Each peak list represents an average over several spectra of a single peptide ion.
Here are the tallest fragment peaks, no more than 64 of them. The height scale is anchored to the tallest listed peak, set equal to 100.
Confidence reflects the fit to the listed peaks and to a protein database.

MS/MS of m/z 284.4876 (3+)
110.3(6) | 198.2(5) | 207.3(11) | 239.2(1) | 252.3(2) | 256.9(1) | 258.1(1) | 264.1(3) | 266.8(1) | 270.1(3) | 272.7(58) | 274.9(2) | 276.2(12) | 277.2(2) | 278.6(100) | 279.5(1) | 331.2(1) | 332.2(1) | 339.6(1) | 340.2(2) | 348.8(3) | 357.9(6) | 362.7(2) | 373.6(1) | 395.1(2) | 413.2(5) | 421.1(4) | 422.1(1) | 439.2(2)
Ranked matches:
1) HTTVHTR, 99%
Modified residues: none; Share of listed intensity explained: 58%; Order not shown by the fragments: T2-V4, T6-R7
Peak identities: 207.3 = y3^2; 276.2 = y2; 278.6 = prec-18^3; 348.8 = y6-18^2; 357.9 = y6^2; 413.2 = y3; 439.2 = b4

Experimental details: Sample from Escherichia coli. These are CID spectra. Fragment masses are of low resolution, good to about 0.5 m/z.